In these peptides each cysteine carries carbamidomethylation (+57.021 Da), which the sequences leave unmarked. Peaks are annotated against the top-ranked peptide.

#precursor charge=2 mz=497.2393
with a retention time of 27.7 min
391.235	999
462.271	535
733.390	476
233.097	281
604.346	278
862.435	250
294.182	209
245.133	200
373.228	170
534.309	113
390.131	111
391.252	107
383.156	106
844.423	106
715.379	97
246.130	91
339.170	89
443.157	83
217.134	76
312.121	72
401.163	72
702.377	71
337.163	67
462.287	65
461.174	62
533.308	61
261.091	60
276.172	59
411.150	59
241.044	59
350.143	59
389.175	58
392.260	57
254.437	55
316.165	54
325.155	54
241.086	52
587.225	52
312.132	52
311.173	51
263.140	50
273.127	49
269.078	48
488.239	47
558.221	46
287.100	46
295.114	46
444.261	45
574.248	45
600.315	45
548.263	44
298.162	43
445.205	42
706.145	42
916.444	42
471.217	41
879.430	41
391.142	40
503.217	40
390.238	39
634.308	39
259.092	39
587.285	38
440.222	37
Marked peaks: 294.182 (y2 +FK), 391.235 (y3 +P), 462.271 (y4 +A), 533.308 (y5 +A), 604.346 (y6 +A), 733.390 (y7 +E), 862.435 (y8 +E), 261.091 (b2 +ME), 390.131 (b3 +E), 461.174 (b4 +A), 276.172 (y2-H2O), 444.261 (y4-H2O), 715.379 (y7-H2O), 844.423 (y8-H2O), 443.157 (b4-H2O), 233.097 (a2), 488.239 (prec-H2O++), 259.092 (internal EE), 311.173 (internal AAAP), 316.165 (internal APF)
Best hit: MEEAAAPFK, 0.99
PTMs: none; Elemental formula: C44H68N10O14S; Calculated mass: 992.4637 Da; Mass error: +0.3 ppm; Matched intensity: 59%; Bond coverage: 7 of 8; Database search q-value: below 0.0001; Precursor neutral mass: 992.464 Da

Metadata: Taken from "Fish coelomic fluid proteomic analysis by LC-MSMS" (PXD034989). Proteins were digested with trypsin. Note that the instrument was timsTOF Pro.